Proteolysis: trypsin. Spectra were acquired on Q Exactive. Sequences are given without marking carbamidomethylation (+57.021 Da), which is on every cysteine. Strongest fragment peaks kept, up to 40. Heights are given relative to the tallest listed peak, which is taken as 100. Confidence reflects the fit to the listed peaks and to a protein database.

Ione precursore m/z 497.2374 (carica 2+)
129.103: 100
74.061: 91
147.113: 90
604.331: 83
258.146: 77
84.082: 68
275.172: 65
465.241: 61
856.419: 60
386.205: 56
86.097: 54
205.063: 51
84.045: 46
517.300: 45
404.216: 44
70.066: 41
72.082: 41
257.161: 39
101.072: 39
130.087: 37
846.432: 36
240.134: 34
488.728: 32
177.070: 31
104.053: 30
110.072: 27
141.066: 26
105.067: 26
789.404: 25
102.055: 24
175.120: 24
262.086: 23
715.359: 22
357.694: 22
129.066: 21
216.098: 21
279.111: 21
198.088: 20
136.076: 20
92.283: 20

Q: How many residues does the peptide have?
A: Peptide length = 9 residues.

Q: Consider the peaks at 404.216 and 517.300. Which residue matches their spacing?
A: Spacing 113.084 -> leucine or isoleucine (L/I), residue mass 113.084.

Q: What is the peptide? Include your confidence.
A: M[Oxidation]GGQSLEQK
Est. probability: 99%

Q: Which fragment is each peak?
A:
147.11  y1
275.17  y2
404.22  y3
517.30  y4
604.33  y5
789.40  y7
846.43  y8
205.06  b2
262.09  b3
129.10  y1-H2O
130.09  y1-NH3
257.16  y2-H2O
258.15  y2-NH3
386.21  y3-H2O
715.36  y6-NH3
357.69  y6-H2O 2+
141.07  b2-CH4SO
198.09  b3-CH4SO
177.07  a2
465.24  precursor-CH4SO 2+
488.73  precursor-NH3 2+
216.10  int QS
84.05  E-H2O immonium
84.08  K-NH3 immonium
86.10  L/I immonium
101.07  Q immonium
102.06  E immonium
104.05  M immonium

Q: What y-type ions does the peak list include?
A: y1, y2, y3, y4, y5, y7 and y8.